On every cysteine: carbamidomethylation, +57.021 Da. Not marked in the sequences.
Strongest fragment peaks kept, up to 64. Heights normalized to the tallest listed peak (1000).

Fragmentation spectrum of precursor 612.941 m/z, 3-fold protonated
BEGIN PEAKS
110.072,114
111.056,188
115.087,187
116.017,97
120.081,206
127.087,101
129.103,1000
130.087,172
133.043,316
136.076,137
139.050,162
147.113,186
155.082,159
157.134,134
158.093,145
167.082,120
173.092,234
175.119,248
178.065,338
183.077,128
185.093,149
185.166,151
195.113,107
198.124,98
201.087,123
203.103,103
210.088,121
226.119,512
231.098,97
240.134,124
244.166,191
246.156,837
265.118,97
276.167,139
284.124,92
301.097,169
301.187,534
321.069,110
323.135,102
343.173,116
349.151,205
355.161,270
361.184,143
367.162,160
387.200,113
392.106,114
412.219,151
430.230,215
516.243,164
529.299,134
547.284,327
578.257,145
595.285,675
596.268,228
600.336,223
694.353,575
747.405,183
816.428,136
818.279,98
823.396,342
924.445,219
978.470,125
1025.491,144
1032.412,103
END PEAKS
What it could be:
1) LAKEYEATLEECCAK plus a sodium ion in place of a proton (+21.982 Da), site not determined, about even, 40%
Neutral mass: 1835.801 Da
Peak assignments:
m/z 129.103: y1-H2O
m/z 130.087: y1-NH3
m/z 133.043: C(cam) immonium
m/z 136.076: Y immonium
m/z 147.113: y1
m/z 157.134: a2
m/z 818.279: y6
m/z 1032.412: y8

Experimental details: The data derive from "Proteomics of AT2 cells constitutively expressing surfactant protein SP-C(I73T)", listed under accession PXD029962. Species: Mus musculus. Sample details: strain: C57BL/6J; material: isolated lung alveolar type 2 cells; genotype: Sftpc I73T knock-in with Emc3 deletion in AT2 cells (I73T/CreERT;Emc3 flox/flox). Proteins were subjected to digestion with trypsin. Peptides were fragmented with HCD and the spectra were recorded on Q Exactive HF.